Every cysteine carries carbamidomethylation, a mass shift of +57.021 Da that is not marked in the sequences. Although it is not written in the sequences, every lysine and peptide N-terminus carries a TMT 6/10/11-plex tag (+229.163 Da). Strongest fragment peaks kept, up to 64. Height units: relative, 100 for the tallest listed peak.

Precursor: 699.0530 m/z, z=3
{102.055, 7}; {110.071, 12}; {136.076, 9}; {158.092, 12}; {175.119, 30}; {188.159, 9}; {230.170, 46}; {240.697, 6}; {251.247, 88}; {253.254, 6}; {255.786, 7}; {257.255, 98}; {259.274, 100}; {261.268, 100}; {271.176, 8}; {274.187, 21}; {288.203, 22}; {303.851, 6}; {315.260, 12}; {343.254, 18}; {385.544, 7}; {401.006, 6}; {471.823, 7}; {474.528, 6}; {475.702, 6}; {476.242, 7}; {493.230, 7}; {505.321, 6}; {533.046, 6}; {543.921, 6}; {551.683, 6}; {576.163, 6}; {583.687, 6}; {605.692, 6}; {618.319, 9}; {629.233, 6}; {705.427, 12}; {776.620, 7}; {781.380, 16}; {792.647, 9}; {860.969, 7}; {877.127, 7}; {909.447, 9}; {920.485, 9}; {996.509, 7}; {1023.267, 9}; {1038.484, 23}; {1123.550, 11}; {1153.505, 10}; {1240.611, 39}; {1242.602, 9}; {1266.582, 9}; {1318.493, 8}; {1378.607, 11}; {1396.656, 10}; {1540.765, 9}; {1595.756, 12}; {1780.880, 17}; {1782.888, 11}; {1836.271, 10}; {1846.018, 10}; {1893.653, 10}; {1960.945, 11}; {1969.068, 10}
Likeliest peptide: IKELDEQYSNELR
Confidence: 99%
Chemical formula: C86[13C]8H153N21[15N]2O30
Precursor error: +0.4 ppm
Share of listed intensity explained: 25%
Protein: STE20-like kinase (MGAL_10B065022, A0A8B6CCH4)
Location: 1193-1205
Protein's organism: Mytilus galloprovincialis
Peak annotations: 102.06 [Imm-E]; 136.08 [Imm-Y]; 158.09 [y1-NH3]; 175.12 [y1]; 230.17 [tag ion]; 271.18 [y2-NH3]; 288.20 [y2]; 315.26 [a1]; 343.25 [b1]; 471.82 [b4^2]; 618.32 [y5]; 781.38 [y6]; 909.45 [y7]; 1038.48 [y8]; 1153.51 [y9]; 1266.58 [y10]; 1378.61 [y11-NH3]

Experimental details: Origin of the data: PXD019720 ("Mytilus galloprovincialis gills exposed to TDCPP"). The sample derives from Mytilus galloprovincialis. Sample conditions: run type: fraction series; material: gills; mixed conditions: control, solvent control (acetone) and TDCPP 10 µg/L at 7 and 28 days; extract: high pH reversed-phase peptide fraction; fraction: fraction 3. Digestion: trypsin. The spectra were recorded on LTQ Orbitrap Elite.